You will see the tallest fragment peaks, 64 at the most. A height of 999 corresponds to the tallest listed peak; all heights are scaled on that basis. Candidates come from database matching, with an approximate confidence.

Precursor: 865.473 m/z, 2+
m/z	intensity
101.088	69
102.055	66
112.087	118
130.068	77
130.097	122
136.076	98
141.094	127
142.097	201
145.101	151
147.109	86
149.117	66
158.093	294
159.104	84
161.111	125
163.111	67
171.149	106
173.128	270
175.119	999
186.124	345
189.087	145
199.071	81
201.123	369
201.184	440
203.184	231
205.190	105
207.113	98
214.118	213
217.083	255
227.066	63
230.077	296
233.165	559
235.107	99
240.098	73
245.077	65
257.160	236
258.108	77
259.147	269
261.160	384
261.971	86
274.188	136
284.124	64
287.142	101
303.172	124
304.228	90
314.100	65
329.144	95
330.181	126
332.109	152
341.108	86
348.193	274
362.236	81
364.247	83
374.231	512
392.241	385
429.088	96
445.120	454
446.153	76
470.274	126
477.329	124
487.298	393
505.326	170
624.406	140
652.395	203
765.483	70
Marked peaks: 175.119 [y1], 274.188 [y2], 487.298 [y4], 392.241 [b1], 505.326 [b2], 652.395 [b3], 765.483 [b4], 158.093 [y1-NH3], 257.160 [y2-NH3], 470.274 [y4-NH3], 364.247 [a1], 477.329 [a2], 624.406 [a3], 314.100 [SED-H2O internal], 329.144 [DNV internal], 330.181 [LFS-H2O internal], 332.109 [SED internal], 348.193 [LFS internal], 446.153 [SEDN internal], 102.055 [E immonium], 112.087 [R-NH3 immonium]
Best match: [iTRAQ8plex]-SLFLFSEDNVVR - 0.99
Formula: C72[13C]7H124N19[15N]O23 | Monoisotopic mass: 1728.9353 Da | Observed mass: 1728.931 Da

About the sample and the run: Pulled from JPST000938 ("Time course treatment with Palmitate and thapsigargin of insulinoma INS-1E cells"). The material is from Rattus rattus. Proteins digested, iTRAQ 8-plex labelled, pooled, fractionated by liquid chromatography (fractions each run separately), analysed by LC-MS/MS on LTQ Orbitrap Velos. Recorded for this sample: material: INS-1E insulinoma cells; strain: INS-1E. The protein sample was treated with trypsin for digestion. Precursors were fragmented using HCD; instrument: LTQ Orbitrap Velos.